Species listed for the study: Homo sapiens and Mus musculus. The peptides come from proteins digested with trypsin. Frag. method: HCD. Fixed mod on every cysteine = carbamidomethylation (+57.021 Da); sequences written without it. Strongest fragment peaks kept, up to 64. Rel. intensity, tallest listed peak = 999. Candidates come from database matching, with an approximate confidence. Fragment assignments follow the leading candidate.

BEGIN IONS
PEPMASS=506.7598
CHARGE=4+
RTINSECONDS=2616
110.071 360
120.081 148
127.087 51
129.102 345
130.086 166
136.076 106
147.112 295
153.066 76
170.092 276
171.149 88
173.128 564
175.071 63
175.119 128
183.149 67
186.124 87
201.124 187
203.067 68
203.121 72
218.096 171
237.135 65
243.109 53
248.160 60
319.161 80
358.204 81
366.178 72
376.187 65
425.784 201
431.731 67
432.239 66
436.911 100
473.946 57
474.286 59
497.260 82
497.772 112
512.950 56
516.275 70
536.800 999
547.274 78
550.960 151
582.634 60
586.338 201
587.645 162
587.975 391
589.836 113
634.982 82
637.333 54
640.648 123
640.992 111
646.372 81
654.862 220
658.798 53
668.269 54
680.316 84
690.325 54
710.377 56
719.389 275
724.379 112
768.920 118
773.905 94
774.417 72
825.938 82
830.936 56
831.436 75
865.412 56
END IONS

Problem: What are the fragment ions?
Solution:
175.119 y1 +R
431.731 y7++
536.800 y9++ +PL
358.204 y9+++
586.338 y10++ +V
654.862 y11++ +H
436.911 y11+++
719.389 y12++ +E
768.920 y13++ +V
512.950 y13+++
825.938 y14++ +N
550.960 y14+++
637.333 y16+++ +MQ
516.275 y4-NH3
710.377 y12-H2O++
218.096 a2
366.178 int(VEH)
110.071 imm(H)

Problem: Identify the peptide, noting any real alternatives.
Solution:
- NMQNVEHVPLTLDRAMR, almost certain, 99%

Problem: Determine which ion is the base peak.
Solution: That's y9++ at m/z 536.800, in other words the last 9 residues (PLTLDRAMR), charge 2+.